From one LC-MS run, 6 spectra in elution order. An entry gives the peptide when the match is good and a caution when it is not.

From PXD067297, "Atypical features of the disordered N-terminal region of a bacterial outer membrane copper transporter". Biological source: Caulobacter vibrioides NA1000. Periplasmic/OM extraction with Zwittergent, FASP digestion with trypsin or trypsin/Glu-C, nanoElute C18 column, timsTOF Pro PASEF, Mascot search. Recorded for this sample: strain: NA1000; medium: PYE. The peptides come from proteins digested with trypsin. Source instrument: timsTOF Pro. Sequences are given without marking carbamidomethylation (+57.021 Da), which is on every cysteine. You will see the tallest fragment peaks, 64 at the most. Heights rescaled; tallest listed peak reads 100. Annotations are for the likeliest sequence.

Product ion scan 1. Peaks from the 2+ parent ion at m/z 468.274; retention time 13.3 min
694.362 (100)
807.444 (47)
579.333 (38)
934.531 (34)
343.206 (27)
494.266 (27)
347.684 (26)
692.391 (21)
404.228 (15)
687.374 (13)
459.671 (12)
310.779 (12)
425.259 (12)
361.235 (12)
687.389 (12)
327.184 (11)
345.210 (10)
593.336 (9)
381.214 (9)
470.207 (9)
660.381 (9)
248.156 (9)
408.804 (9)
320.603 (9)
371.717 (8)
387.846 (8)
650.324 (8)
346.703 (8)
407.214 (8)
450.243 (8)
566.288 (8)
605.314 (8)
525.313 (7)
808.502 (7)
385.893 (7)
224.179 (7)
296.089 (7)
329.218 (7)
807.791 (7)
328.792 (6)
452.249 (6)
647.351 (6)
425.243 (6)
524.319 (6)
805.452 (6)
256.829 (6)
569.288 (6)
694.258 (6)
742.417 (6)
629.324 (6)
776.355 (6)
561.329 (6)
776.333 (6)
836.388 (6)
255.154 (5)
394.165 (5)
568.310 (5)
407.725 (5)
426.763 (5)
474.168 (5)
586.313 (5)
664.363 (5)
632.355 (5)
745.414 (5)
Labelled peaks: 224.179 (b2-H2O+); 329.218 (a3+); 343.206 (y3+); 347.684 (y6++); 381.214 (b7++); 404.228 (y7++); 425.243 (y4-NH3+); 494.266 (b4+); 579.333 (y5+); 593.336 (b5+); 694.362 (y6+); 807.444 (y7+)
Putative IDs:
1. KIDHVPAR (confidence 0.99)
Formula: C41H70N14O11
Calculated mass: 934.5348 Da
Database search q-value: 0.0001

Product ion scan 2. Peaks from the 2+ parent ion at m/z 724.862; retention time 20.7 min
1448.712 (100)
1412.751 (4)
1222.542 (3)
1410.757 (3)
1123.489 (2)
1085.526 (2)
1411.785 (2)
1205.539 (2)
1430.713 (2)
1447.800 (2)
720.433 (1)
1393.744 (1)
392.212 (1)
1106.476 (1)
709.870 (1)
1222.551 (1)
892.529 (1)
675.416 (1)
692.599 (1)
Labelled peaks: 720.433 (b7+); 1123.489 (y11+); 1205.539 (b12+); 1222.551 (y12+); 1448.712 (precursor+)
Putative IDs:
1. IIVVGHTDTSGSPK with a potassium ion in place of a proton (+37.956 Da); the site is not settled (confidence 0.40)
2. none of these (confidence 0.60)

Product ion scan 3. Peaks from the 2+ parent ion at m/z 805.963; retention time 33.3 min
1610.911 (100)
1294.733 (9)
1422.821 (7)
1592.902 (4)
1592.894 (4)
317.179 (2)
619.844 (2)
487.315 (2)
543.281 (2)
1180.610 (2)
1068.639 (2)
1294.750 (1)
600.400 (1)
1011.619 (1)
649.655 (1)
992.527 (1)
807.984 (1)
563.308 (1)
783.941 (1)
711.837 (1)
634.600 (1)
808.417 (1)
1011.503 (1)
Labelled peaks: 317.179 (b3+); 487.315 (y5+); 543.281 (b5+); 600.400 (y6+); 1011.503 (b10+); 1011.619 (y10+); 1068.639 (y11+); 1294.733 (y13+); 1422.821 (y14+)
Putative IDs:
1. TSKPEGPSNIILAVGK (confidence 0.90)
Formula: C71H123N19O23
Calculated mass: 1609.9039 Da
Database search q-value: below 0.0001

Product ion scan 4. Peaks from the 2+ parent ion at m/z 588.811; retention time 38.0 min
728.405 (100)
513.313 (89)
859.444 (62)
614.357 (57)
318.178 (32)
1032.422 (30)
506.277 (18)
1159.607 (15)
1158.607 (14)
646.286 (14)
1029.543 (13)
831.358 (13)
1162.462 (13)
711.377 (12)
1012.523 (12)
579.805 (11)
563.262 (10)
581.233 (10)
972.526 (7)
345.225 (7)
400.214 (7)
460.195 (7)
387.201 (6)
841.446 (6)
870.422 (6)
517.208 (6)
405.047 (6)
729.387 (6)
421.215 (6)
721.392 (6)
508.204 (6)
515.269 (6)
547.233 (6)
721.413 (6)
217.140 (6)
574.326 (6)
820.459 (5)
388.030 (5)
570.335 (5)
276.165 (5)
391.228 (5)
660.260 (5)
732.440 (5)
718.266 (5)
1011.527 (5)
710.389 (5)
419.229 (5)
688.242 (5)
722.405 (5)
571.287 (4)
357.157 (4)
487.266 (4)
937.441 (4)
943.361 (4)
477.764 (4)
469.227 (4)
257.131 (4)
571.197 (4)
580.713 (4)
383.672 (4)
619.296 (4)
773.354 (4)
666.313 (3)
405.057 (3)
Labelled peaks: 318.178 (b3+); 345.225 (y3+); 421.215 (y8-H2O++); 477.764 (y9-H2O++); 506.277 (y10-H2O++); 513.313 (y5+); 563.262 (b5+); 579.805 (precursor-H2O++); 614.357 (y6+); 710.389 (y7-H2O+); 711.377 (y7-NH3+); 728.405 (y7+); 841.446 (y8-H2O+); 859.444 (y8+); 972.526 (y9+); 1011.527 (y10-H2O+); 1012.523 (y10-NH3+); 1029.543 (y10+)
Putative IDs:
1. FGLMNTPAGLR (confidence 0.99)
Formula: C52H85N15O14S
Calculated mass: 1175.6121 Da
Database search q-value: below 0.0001

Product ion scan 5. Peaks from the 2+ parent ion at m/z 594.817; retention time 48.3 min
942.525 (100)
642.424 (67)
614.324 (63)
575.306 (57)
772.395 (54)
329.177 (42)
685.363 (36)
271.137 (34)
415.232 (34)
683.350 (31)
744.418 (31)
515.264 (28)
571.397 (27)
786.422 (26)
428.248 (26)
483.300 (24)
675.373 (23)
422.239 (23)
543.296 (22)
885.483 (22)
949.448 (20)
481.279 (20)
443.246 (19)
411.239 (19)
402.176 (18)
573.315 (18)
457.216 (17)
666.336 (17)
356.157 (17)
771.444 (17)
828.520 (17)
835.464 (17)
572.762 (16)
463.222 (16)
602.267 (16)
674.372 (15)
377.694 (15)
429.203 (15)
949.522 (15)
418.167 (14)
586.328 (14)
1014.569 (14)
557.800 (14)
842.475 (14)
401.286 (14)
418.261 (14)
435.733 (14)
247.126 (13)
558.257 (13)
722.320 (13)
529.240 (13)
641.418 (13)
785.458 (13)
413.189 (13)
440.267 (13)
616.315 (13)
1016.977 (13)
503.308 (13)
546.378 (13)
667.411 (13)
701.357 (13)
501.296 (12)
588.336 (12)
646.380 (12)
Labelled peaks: 247.126 (y2+); 271.137 (b3+); 329.177 (int. SALG); 402.176 (b4+); 415.232 (int. AMLV); 515.264 (b5+); 575.306 (y6+); 586.328 (a6+); 614.324 (b6+); 674.372 (y7+); 683.350 (b7-H2O+); 701.357 (b7+); 772.395 (b8+); 885.483 (b9+); 942.525 (b10+)
Putative IDs:
1. AQAMLVSALGVE (confidence 0.99)
Formula: C51H89N13O17S
Calculated mass: 1187.6220 Da
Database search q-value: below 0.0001

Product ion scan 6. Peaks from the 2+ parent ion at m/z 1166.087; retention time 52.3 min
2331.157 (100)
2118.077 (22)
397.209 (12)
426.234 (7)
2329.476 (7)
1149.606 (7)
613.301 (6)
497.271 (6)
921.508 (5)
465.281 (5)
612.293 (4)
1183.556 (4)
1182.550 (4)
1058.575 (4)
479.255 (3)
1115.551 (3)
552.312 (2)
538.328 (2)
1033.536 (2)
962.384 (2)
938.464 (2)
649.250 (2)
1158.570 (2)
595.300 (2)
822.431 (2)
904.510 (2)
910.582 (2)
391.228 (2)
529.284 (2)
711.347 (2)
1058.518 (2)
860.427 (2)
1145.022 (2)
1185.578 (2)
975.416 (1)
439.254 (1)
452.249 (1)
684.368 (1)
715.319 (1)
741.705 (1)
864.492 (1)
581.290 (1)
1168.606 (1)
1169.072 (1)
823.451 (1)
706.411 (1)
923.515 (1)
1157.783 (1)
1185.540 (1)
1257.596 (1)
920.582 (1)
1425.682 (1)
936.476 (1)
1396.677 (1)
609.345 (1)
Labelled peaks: 397.209 (int. PIAD); 426.234 (b4+); 439.254 (int. PIVE); 465.281 (y4+); 479.255 (b5-H2O+); 497.271 (b5+); 552.312 (y5+); 612.293 (b6+); 822.431 (b8+); 860.427 (y16++); 921.508 (b9+); 1033.536 (b10-NH3+); 1058.518 (y20++); 1115.551 (y21++); 1149.606 (b11+); 1182.550 (y11+); 1183.556 (y11+ isotope); 2331.157 (precursor+)
Putative IDs:
1. TNPIADPIVEVPDTDAMSPLVH (confidence 0.90)
Formula: C102H163N25O35S
Calculated mass: 2330.1464 Da
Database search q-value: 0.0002